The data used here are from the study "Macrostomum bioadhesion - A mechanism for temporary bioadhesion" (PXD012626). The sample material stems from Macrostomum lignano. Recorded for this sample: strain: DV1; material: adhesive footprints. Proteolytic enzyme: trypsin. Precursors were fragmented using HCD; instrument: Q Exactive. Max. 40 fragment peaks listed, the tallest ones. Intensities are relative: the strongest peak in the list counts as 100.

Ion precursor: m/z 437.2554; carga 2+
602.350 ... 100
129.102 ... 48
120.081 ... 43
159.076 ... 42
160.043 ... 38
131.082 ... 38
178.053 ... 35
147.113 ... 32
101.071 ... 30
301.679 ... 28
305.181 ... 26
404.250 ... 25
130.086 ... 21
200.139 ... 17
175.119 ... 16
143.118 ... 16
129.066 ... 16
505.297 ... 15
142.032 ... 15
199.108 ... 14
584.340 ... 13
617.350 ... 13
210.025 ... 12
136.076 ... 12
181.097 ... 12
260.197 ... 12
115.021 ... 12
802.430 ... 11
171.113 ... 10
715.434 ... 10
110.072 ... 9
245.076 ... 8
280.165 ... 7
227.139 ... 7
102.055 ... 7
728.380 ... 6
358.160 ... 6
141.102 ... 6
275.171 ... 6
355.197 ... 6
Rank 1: SAIPTVGTK
Confidence in the match: 99%
Modifications: none | Chemical formula: C38H68N10O13 | Precursor error: -0.6 ppm | Explained intensity: 55% | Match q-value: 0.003
Labelled peaks:
602.350 ... 100 = y6+
129.102 ... 48 = y1-H2O+
120.081 ... 43 = none
159.076 ... 42 = b2+
160.043 ... 38 = none
131.082 ... 38 = a2+
178.053 ... 35 = none
147.113 ... 32 = y1+
101.071 ... 30 = none
301.679 ... 28 = y6++
305.181 ... 26 = y3+
404.250 ... 25 = y4+
130.086 ... 21 = y1-NH3+
200.139 ... 17 = none
175.119 ... 16 = none
143.118 ... 16 = none
129.066 ... 16 = none
505.297 ... 15 = y5+
142.032 ... 15 = none
199.108 ... 14 = int. PT
584.340 ... 13 = y6-H2O+
617.350 ... 13 = none
210.025 ... 12 = none
136.076 ... 12 = none
181.097 ... 12 = int. PT-H2O
260.197 ... 12 = none
115.021 ... 12 = none
802.430 ... 11 = none
171.113 ... 10 = int. PT-CO
715.434 ... 10 = y7+
110.072 ... 9 = none
245.076 ... 8 = none
280.165 ... 7 = none
227.139 ... 7 = none
102.055 ... 7 = none
728.380 ... 6 = none
358.160 ... 6 = none
141.102 ... 6 = none
275.171 ... 6 = none
355.197 ... 6 = int. PTVG